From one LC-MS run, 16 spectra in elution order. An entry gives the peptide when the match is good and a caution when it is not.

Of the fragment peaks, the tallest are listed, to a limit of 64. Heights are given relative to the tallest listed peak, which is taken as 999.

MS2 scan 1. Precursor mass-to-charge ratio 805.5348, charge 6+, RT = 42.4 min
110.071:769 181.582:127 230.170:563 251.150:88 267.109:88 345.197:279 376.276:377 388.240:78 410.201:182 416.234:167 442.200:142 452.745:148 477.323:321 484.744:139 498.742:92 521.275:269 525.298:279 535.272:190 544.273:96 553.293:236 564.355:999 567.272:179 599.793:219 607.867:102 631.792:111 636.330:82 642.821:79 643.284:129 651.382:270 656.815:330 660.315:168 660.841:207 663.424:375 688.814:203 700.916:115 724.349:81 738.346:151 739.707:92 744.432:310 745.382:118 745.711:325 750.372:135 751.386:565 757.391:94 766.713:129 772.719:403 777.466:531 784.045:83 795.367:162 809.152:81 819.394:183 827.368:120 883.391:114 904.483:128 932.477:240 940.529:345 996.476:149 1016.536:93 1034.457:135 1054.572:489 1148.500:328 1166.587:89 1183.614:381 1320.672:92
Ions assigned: none
Putative IDs: unknown

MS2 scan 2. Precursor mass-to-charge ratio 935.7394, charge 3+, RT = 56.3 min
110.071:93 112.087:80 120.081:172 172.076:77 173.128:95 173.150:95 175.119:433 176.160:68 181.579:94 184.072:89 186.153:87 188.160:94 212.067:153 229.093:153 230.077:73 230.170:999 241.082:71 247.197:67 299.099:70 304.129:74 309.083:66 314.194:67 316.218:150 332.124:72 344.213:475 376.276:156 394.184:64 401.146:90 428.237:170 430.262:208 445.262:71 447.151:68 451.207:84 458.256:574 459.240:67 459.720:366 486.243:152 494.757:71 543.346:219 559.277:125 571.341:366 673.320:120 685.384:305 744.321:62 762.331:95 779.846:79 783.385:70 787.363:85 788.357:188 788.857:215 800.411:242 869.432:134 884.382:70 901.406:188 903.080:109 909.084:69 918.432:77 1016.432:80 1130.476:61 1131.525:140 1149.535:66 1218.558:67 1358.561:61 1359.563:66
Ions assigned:
imm(R-17)	112.087
imm(F)	120.081
y1	175.119
internal NN	229.093
internal ND	230.077
tag ion	230.170
y2-17	314.194
a1	316.218
b1	344.213
y6-17^2	394.184
y3-17	428.237
a2	430.262
y3	445.262
y7-17^2	451.207
b2	458.256
y7^2	459.720
a3	543.346
y4-17	559.277
b3	571.341
y5-17	673.320
b4	685.384
y13-17^2	779.846
b5-17	783.385
y6-17	787.363
y13^2	788.357
y13^2+i	788.857
b5	800.411
b6-98	869.432
y7-17	901.406
y7	918.432
y8-17	1016.432
y9-17	1130.476
b8-98	1131.525
b9-98	1218.558
y11-17	1358.561
y11-17+i	1359.563
Putative IDs:
* (tmt)-NNLNDS(ph)FDSLNNNDNNNMNRR with an M+1 precursor: 0.98
Taxon: Plasmodium falciparum
Residues the ladder does not order: S6-D8, S9-D14, N15-M18, N19-R20

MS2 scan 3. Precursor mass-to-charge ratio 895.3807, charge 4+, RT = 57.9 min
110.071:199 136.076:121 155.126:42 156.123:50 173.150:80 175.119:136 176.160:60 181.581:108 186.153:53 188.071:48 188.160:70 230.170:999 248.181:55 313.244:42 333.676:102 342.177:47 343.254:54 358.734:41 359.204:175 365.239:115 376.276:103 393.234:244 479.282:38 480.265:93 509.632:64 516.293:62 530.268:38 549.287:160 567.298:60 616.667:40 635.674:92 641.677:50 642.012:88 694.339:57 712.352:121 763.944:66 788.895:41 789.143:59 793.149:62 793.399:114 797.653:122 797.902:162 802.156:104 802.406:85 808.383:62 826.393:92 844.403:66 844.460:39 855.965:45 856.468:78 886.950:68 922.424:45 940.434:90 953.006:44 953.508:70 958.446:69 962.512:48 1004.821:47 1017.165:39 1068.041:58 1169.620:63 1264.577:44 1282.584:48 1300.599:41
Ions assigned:
imm(H)	110.071
imm(Y)	136.076
y1	175.119
tag ion	230.170
y3-17	342.177
y4^2	358.734
y3	359.204
a1	365.239
b1	393.234
b2	480.265
b3-18	549.287
b3	567.298
b4-18	712.352
b5-18	826.393
b5	844.403
b6-18	940.434
b6	958.446
b9-18	1282.584
b9	1300.599
Putative IDs:
* (tmt)-YSSYNNLNDGHS(ph)DK(tmt)S(ph)S(ph)S(ph)NNK(tmt)PSR: 0.65
* (tmt)-YSS(ph)YNNLNDGHS(ph)DK(tmt)S(ph)S(ph)SNNK(tmt)PSR: 0.10

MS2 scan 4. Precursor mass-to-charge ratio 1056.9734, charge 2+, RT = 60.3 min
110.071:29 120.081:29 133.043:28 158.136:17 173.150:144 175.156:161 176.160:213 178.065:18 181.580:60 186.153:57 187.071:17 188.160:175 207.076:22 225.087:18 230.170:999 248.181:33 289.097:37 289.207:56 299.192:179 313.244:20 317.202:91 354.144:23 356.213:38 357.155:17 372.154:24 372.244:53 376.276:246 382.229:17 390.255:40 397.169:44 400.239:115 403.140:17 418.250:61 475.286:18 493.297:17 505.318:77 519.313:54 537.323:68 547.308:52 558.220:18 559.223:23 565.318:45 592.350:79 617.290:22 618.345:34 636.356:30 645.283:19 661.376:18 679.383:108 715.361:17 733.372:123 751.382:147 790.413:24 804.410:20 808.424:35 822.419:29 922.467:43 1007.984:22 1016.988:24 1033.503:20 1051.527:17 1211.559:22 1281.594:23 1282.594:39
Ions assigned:
imm(F)	120.081
imm(C(cam))	133.043
tag ion	230.170
internal QNE-18	354.144
internal QNE	372.154
y1	376.276
b1	397.169
b2-98	400.239
internal C(cam)QN	403.140
y2	505.318
b3-98	547.308
y3	592.350
a3	617.290
b4-98	618.345
b3	645.283
y4-18	661.376
y4	679.383
b5-98	733.372
y5-18	790.413
b6-98	804.410
y5	808.424
y6	922.467
y7-17	1033.503
y9	1281.594
y9+i	1282.594
Putative IDs:
* (tmt)-S(ph)TFADAC(cam)QNESSEK(tmt) with an M+1 precursor: 0.85
* (tmt)-ST(ph)FADAC(cam)QNESSEK(tmt) with an M+1 precursor: 0.10
Taxon: Plasmodium falciparum
Residues the ladder does not order: T2-F3, A4-D5, A6-Q8

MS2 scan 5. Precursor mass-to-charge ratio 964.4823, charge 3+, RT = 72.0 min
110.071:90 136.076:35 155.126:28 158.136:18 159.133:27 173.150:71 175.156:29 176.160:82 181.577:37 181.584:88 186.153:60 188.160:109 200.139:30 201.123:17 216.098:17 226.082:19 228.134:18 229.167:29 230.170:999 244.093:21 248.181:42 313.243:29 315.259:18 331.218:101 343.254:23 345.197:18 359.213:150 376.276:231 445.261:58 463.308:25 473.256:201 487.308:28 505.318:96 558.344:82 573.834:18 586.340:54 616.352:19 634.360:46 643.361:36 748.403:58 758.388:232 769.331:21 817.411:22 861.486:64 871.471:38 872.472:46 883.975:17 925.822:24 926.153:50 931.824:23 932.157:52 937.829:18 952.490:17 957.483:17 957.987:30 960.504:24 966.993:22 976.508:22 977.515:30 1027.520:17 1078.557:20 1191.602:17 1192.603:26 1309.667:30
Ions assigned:
tag ion	230.170
a1	331.218
b1	359.213
y1	376.276
a2	445.261
b2	473.256
y2-18	487.308
y2	505.318
a3	558.344
b3	586.340
y3-18	616.352
y3	634.360
b4	643.361
y4	748.403
b5	758.388
y5	861.486
b6	871.471
b6+i	872.472
y6	976.508
y6+i	977.515
b8-98	1027.520
y8	1191.602
y8+i	1192.603
Putative IDs:
* (tmt)-ENIGDIS(ph)SSK(tmt)ENTDINEEK(tmt) with an M+2 precursor: 0.40
* (tmt)-ENIGDISS(ph)SK(tmt)ENTDINEEK(tmt) with an M+2 precursor: 0.40
* (tmt)-ENIGDISSS(ph)K(tmt)ENTDINEEK(tmt) with an M+2 precursor: 0.15
Taxon: Plasmodium falciparum

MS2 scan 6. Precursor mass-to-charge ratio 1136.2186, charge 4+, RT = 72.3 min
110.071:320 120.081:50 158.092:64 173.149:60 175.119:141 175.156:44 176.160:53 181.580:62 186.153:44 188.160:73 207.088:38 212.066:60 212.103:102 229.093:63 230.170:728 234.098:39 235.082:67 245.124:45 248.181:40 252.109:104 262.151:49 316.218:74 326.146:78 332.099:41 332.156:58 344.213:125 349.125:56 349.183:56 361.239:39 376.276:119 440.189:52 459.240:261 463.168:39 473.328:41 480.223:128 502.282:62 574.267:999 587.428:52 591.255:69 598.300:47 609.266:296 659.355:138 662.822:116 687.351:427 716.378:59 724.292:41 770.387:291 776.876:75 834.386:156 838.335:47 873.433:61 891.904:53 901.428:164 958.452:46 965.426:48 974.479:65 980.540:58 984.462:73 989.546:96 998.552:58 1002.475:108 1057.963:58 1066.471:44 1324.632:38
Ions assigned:
imm(H)	110.071
imm(F)	120.081
y1-17	158.092
y1	175.119
internal PN	212.103
internal NN	229.093
tag ion	230.170
y2-17	245.124
internal NH	252.109
y2	262.151
a1	316.218
internal PNN	326.146
y3-17	332.156
b1	344.213
y3	349.183
internal PNNN	440.189
b2	459.240
y4	480.223
b3	574.267
y5-18	591.255
y8^2	598.300
y5	609.266
a4	659.355
y9^2	662.822
b4	687.351
internal DEK(tmt)N	716.378
y6	724.292
b5-64	770.387
y11^2	776.876
b5	834.386
y7	838.335
y13^2	891.904
b6-64	901.428
b6	965.426
b7-64	1002.475
b7	1066.471
y9	1324.632
Putative IDs:
* (tmt)-NDDIM(ox)MTPNNNHNNNTEDFS(ph)DDDLDEK(tmt)NDEMSSR with an M+1 precursor: 0.35
* (tmt)-NDDIM(ox)MT(ph)PNNNHNNNTEDFSDDDLDEK(tmt)NDEMSSR with an M+1 precursor: 0.30
* (tmt)-NDDIM(ox)MTPNNNHNNNT(ph)EDFSDDDLDEK(tmt)NDEMSSR with an M+1 precursor: 0.25
Taxon: Plasmodium falciparum

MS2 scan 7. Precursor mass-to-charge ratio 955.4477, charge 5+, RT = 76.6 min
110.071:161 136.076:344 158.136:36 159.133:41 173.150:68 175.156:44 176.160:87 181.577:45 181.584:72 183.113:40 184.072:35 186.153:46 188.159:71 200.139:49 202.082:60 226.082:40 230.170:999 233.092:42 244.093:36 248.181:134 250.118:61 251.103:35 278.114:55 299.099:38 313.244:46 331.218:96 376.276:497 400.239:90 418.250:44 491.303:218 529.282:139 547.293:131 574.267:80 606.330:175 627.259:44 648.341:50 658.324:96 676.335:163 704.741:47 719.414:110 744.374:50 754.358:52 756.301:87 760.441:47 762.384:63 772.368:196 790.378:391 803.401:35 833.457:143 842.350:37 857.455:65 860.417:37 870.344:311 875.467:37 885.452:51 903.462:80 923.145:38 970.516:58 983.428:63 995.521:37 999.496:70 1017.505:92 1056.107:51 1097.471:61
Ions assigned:
imm(H)	110.071
imm(Y)	136.076
internal NS-18	184.072
internal NS	202.082
internal EN-18	226.082
tag ion	230.170
internal EN	244.093
internal NY-28	250.118
internal NY	278.114
b1	331.218
y1	376.276
b2-98	400.239
y2	491.303
b3-98	529.282
y3	606.330
b3	627.259
b4-98	658.324
y4	719.414
b4	756.301
b5-98	772.368
y5	833.457
a5	842.350
b5	870.344
b6-98	885.452
y6	970.516
b6	983.428
b7-98	999.496
y12-98^2	1056.107
b7	1097.471
Putative IDs:
* (tmt)-TS(ph)EENINYNSNNSNENSVQDK(tmt)K(tmt)S(ph)VEEHNIDDK(tmt) with an M+2 precursor: 0.30
* (tmt)-TS(ph)EENINYNS(ph)NNSNENSVQDK(tmt)K(tmt)SVEEHNIDDK(tmt) with an M+2 precursor: 0.05
* (tmt)-TS(ph)EENINYNSNNS(ph)NENSVQDK(tmt)K(tmt)SVEEHNIDDK(tmt) with an M+2 precursor: 0.05
* (tmt)-TS(ph)EENINYNSNNSNENS(ph)VQDK(tmt)K(tmt)SVEEHNIDDK(tmt) with an M+2 precursor: 0.05

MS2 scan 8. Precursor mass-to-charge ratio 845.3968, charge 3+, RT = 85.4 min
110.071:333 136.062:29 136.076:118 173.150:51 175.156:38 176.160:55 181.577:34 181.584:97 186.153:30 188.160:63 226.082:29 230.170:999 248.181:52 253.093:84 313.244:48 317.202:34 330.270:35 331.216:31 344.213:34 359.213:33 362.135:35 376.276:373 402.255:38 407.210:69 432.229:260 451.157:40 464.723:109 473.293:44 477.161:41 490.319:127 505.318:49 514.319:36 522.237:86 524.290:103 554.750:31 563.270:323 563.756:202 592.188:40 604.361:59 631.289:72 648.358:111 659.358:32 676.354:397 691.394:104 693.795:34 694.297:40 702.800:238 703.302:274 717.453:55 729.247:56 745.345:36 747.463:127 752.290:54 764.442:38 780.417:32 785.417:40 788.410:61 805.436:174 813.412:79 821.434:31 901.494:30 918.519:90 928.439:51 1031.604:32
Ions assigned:
imm(H)	110.071
imm(Y)	136.076
tag ion	230.170
internal HD	253.093
b1	317.202
y1	376.276
b5^2	407.210
b2	432.229
b6^2	464.723
y2-17	473.293
y2	490.319
b7^2	522.237
b3	563.270
b8-98^2	563.756
y3	604.361
a4	648.358
b4	676.354
y4	691.394
b10-98^2	702.800
b10-98^2+i	703.302
a5	785.417
y5-17	788.410
y5	805.436
b5	813.412
y6-17	901.494
y6	918.519
b6	928.439
y7	1031.604
Putative IDs:
* (tmt)-SDMIHDDT(ph)YDIINSNNK(tmt) with an M+1 precursor: 0.99
Taxon: Plasmodium falciparum
Residues the ladder does not order: T8-D10

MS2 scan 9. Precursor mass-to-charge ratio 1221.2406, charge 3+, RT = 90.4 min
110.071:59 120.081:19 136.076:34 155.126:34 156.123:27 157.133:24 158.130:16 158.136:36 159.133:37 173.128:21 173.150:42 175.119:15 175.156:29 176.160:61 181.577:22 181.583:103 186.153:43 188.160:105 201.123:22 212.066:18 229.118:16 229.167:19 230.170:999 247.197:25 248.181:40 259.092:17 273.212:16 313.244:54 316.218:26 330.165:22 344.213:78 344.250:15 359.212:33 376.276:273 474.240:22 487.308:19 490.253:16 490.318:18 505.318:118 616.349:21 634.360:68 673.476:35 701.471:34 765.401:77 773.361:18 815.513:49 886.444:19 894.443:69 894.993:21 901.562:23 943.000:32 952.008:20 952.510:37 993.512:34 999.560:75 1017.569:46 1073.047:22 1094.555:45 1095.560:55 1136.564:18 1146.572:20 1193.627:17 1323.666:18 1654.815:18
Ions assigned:
tag ion	230.170
a1	316.218
internal EVT	330.165
b1	344.213
y1	376.276
y2-18	487.308
y2	505.318
y3-18	616.349
y3	634.360
a2	673.476
b2	701.471
y4	765.401
b3	815.513
y5	894.443
y6	993.512
b5-18	999.560
b5	1017.569
y7	1094.555
y7+i	1095.560
y8	1193.627
Putative IDs:
* (tmt)-NK(tmt)NSDK(tmt)S(ph)ET(ph)NDEEEVTVEMEEK(tmt) with an M+1 precursor: 0.60
* (tmt)-NK(tmt)NS(ph)DK(tmt)S(ph)ETNDEEEVTVEMEEK(tmt) with an M+1 precursor: 0.20
* (tmt)-NK(tmt)NS(ph)DK(tmt)SET(ph)NDEEEVTVEMEEK(tmt) with an M+1 precursor: 0.10
Taxon: Plasmodium falciparum

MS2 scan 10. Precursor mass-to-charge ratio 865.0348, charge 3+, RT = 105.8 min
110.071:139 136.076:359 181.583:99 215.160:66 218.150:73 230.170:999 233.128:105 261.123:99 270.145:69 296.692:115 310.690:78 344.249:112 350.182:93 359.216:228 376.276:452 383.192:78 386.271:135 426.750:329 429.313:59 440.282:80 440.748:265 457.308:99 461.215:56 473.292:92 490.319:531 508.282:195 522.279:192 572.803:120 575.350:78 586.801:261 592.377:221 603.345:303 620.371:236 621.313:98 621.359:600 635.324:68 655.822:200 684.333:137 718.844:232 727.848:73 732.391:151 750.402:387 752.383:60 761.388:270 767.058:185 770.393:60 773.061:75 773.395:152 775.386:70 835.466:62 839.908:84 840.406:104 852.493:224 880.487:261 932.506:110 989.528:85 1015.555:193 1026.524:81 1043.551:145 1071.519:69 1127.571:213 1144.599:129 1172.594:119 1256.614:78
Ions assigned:
imm(Y)	136.076
tag ion	230.170
internal YP-28	233.128
internal YP	261.123
b3^2	310.690
b4^2	359.216
y1	376.276
b1	386.271
a2	429.313
b2-17	440.282
b5^2	440.748
b2	457.308
y2-17	473.292
y2	490.319
b6^2	522.279
b7^2	586.801
a3	592.377
b3-17	603.345
b3	620.371
b8-98^2	621.313
y3	621.359
y4-18	732.391
y4	750.402
a5	852.493
b5	880.487
y6-98	932.506
y7-98	989.528
a6	1015.555
b6-17	1026.524
b6	1043.551
a7	1144.599
b7	1172.594
Putative IDs:
* (tmt)-RAYPYYES(ph)S(ph)GS(ph)LEMNK(tmt): 0.99
Taxon: Plasmodium falciparum
Residues the ladder does not order: S8-L12

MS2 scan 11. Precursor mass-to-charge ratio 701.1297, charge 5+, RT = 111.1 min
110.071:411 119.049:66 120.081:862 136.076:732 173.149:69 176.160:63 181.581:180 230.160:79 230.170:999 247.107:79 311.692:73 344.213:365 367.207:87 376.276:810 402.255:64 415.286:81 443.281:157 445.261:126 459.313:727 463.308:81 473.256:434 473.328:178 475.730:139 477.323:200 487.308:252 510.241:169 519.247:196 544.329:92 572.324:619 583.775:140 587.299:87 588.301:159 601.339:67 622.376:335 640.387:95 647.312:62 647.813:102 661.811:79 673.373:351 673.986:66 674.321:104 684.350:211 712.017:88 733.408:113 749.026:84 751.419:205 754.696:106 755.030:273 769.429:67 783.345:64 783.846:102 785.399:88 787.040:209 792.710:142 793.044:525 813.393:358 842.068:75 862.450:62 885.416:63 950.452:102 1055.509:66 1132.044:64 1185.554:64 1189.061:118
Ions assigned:
imm(H)	110.071
imm(F)	120.081
imm(Y)	136.076
y2-18^2	230.160
tag ion	230.170
y3-18^2	311.692
b1	344.213
y1	376.276
a2	445.261
y2-18	459.313
b2	473.256
b6^2	475.730
y2	477.323
b7-98^2	510.241
b8-98^2	583.775
y3-18	622.376
y3	640.387
b4	684.350
y4-18	751.419
y4	769.429
a5	785.399
b5	813.393
b6	950.452
Putative IDs:
* (tmt)-NEPNEHS(ph)FHEDAIRNIENFEEYTK(tmt) with an M+1 precursor: 0.85
* (tmt)-NEPNEHSFHEDAIRNIENFEEYT(ph)K(tmt) with an M+1 precursor: 0.05
Taxon: Plasmodium falciparum
Residues the ladder does not order: P3-N4, S7-E20

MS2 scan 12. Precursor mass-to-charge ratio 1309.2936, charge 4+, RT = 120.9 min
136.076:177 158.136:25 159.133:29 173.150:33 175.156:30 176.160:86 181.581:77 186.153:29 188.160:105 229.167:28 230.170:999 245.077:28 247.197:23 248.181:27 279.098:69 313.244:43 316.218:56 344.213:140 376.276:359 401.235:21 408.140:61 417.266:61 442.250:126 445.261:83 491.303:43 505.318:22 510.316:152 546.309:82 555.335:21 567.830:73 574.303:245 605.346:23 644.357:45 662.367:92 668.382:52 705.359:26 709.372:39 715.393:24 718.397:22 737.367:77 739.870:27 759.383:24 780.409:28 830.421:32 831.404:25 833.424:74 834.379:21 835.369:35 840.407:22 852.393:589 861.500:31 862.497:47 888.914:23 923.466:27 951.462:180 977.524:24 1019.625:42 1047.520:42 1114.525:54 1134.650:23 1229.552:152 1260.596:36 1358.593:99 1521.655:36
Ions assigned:
imm(Y)	136.076
tag ion	230.170
internal DE	245.077
internal YD	279.098
a1	316.218
b1	344.213
y1	376.276
internal EYD	408.140
a2	417.266
b2	445.261
y2	491.303
y5^2	510.316
a3	546.309
y6^2	567.830
b3	574.303
y3	605.346
y4-18	644.357
y4	662.367
y8^2	705.359
a4	709.372
internal DQK(tmt)N	715.393
b4	737.367
y9-98^2	739.870
b5-18	834.379
b5-17	835.369
b5	852.393
a6	923.466
b6	951.462
y5	1019.625
b7	1114.525
y6	1134.650
b8	1229.552
b9	1358.593
b10	1521.655
Putative IDs:
* (tmt)-NTEYDVYDEYVNLGDQK(tmt)NDDMS(ph)DDS(ph)NS(ph)C(cam)DDK(tmt)GNDK(tmt): 0.55
* (tmt)-NTEYDVYDEY(ph)VNLGDQK(tmt)NDDMS(ph)DDSNS(ph)C(cam)DDK(tmt)GNDK(tmt): 0.25

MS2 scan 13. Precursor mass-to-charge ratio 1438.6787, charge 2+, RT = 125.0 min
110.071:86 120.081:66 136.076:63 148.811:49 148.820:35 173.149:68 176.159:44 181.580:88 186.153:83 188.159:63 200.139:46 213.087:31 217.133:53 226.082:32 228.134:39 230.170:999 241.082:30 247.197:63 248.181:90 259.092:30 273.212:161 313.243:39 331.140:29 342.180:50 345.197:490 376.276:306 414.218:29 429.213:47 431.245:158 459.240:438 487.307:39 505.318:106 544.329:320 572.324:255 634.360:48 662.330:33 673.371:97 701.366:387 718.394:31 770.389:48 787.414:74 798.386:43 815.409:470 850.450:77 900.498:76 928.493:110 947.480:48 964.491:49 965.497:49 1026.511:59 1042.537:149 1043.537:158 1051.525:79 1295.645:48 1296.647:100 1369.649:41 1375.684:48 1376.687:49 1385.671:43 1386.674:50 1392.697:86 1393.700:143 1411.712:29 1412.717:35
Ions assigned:
imm(F)	120.081
internal NL-28	200.139
internal DP	213.087
internal NL	228.134
tag ion	230.170
internal EE-18	241.082
internal EE	259.092
internal PPF	342.180
b1	345.197
y1	376.276
internal PPFS	429.213
a2	431.245
b2	459.240
y2-18	487.307
y2	505.318
a3	544.329
b3	572.324
y3	634.360
a4	673.371
b4	701.366
a5	787.414
b5-17	798.386
b5	815.409
y5-98	850.450
a6	900.498
b6	928.493
y6-98	964.491
y6-98+i	965.497
b7	1042.537
b7+i	1043.537
y7-98	1051.525
y9-98	1295.645
y9-98+i	1296.647
b10	1385.671
b10+i	1386.674
y10-98	1392.697
y10-98+i	1393.700
Putative IDs:
* (tmt)-DNLENINVEDPPFSNFS(ph)EEK(tmt) with an M+1 precursor: 0.99
Residues the ladder does not order: V8-D10, P11-S17

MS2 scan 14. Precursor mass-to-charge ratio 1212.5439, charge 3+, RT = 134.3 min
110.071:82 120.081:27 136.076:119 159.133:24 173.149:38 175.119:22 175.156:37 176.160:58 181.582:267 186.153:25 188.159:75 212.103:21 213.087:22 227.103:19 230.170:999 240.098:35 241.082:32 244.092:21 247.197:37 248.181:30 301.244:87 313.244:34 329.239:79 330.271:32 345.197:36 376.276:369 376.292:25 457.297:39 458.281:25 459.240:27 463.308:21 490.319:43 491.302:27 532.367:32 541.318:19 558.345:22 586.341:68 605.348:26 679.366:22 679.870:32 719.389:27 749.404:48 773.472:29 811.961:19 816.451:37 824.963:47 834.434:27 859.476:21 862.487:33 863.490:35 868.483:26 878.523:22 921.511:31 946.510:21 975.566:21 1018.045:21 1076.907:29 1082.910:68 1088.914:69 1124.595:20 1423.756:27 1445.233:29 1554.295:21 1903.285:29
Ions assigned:
imm(Y)	136.076
tag ion	230.170
a1	301.244
b1	329.239
y1	376.276
b2	457.297
y2	491.302
a3	558.345
b3	586.341
y3	605.348
y4	719.389
b4	749.404
b5	862.487
b5+i	863.490
y6	946.510
b6	975.566
Putative IDs:
* (tmt)-VQEYILY(ph)RRNTS(ph)S(ph)VMS(ph)NVINNNDK(tmt): 0.25
* (tmt)-VQEYILYRRNT(ph)S(ph)S(ph)VMS(ph)NVINNNDK(tmt): 0.20
* (tmt)-VQEYILY(ph)RRNT(ph)S(ph)S(ph)VMSNVINNNDK(tmt): 0.15
* (tmt)-VQEYILY(ph)RRNT(ph)S(ph)SVMS(ph)NVINNNDK(tmt): 0.15

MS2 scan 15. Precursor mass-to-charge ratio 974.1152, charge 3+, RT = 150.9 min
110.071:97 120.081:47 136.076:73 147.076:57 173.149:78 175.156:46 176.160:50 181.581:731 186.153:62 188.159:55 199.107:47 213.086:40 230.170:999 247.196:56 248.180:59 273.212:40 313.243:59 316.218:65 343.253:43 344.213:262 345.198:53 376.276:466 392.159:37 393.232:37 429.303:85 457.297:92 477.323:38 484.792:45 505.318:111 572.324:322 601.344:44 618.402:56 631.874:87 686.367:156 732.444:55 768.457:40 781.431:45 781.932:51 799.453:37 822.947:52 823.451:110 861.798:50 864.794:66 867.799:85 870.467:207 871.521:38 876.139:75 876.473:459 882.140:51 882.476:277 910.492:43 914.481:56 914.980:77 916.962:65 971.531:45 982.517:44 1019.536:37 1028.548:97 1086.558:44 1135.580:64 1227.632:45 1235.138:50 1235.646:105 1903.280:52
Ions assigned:
imm(F)	120.081
tag ion	230.170
a1	316.218
b1	344.213
y1	376.276
a2	429.303
b2	457.297
y2	505.318
b3	572.324
y3	618.402
y8^2	631.874
b4	686.367
y4	732.444
b5	799.453
y5-17	871.521
b7-98	982.517
Putative IDs:
* (tmt)-NLDNIS(ph)NT(ph)S(ph)TENFLRNIEK(tmt): 0.50
* (tmt)-NLDNIS(ph)NT(ph)ST(ph)ENFLRNIEK(tmt): 0.40
* (tmt)-NLDNIS(ph)NTS(ph)T(ph)ENFLRNIEK(tmt): 0.05
Taxon: Plasmodium falciparum

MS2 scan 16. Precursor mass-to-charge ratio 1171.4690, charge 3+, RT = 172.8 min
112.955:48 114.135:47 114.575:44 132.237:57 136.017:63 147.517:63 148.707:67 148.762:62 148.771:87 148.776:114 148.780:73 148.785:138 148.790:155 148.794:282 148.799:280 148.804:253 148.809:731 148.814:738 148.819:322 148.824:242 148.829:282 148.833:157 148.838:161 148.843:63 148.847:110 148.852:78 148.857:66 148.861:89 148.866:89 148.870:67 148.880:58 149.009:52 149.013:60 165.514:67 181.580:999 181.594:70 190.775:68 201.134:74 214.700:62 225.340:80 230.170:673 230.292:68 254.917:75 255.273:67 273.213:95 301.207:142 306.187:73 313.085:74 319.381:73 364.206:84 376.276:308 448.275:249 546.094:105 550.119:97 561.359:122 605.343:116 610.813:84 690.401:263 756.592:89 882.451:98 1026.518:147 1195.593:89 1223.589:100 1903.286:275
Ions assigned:
tag ion	230.170
a1	273.213
b1	301.207
y1	376.276
b2	448.275
b3	561.359
y3	605.343
y8-18^2	610.813
b4	690.401
y5	882.451
b9-98	1223.589
Putative IDs:
* (tmt)-AFLEYGDDT(ph)ES(ph)DNS(ph)FNENINYNDK(tmt): 0.30
* (tmt)-AFLEY(ph)GDDT(ph)ES(ph)DNSFNENINYNDK(tmt): 0.20
* (tmt)-AFLEY(ph)GDDT(ph)ESDNS(ph)FNENINYNDK(tmt): 0.15
* (tmt)-AFLEY(ph)GDDTES(ph)DNS(ph)FNENINYNDK(tmt): 0.10

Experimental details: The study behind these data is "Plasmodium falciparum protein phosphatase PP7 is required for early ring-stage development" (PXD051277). Sample organism: Plasmodium falciparum 3D7. The study examines the role of the calcium-dependent phosphatase PP7 in asexual blood-stage Plasmodium falciparum using a rapamycin-inducible DiCre gene disruption line. Schizonts from vehicle (DMSO) and rapamycin-treated PP7-HA:loxP parasites (five replicates each) were pooled into one TMT10plex set for phosphoproteomics, so each run mixes both conditions. Conditions of this sample: strain: 3D7 DiCre PP7-HA:loxP; material: schizonts (saponin-lysed parasite pellet); medium: RPMI 1640 with Albumax II in human erythrocytes; extract: SMOAC phosphopeptide enrichment, basic reversed-phase fractionation; tmt channels: vehicle (DMSO) vs rapamycin-induced PP7 disruption, 5 each; fraction: fraction 4. Protein digestion was performed with trypsin. Instrument used: Orbitrap Eclipse. Fragmentation used: HCD.